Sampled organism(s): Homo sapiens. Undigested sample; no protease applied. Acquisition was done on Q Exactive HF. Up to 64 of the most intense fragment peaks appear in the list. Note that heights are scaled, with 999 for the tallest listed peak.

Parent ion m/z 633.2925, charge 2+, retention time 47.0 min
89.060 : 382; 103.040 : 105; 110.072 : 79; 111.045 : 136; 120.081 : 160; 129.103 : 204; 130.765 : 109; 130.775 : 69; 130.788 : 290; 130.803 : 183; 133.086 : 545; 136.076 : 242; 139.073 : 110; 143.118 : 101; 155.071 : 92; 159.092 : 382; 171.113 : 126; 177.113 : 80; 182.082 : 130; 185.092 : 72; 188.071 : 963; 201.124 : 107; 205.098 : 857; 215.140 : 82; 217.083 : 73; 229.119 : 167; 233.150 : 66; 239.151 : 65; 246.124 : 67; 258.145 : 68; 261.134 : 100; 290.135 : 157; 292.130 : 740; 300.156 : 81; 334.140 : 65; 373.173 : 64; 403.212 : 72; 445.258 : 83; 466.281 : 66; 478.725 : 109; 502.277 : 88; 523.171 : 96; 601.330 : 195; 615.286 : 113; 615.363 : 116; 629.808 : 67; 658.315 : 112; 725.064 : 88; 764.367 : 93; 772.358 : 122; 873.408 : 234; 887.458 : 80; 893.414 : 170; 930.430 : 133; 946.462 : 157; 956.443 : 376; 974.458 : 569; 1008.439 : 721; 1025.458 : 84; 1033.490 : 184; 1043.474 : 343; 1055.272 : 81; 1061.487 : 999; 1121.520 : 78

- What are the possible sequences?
  - SGIDERGGTTSW: confident

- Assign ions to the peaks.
  143.118: internal-GI-28, 159.092: immonium W, 171.113: internal-GI, 201.124: internal-ID-28, 205.098: y1, 229.119: internal-ID, 258.145: b3, 290.135: internal-TTS, 292.130: y2, 373.173: b4, 478.725: b10-18(2+), 658.315: b6, 764.367: y7, 772.358: b8, 873.408: b9, 893.414: y8, 946.462: a10, 956.443: b10-18, 974.458: b10, 1008.439: y9, 1033.490: a11, 1043.474: b11-18, 1061.487: b11, 1121.520: y10

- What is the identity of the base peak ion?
  Ion b11 is the peak at m/z 1061.487: the first 11 residues (SGIDERGGTTS), charge 1+.

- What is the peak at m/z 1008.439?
  m/z 1008.439 is identified as y9, representing the last 9 residues (DERGGTTSW), charge 1+.

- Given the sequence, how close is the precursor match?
  A theoretical m/z of 633.2915 puts the error at +1.6 ppm.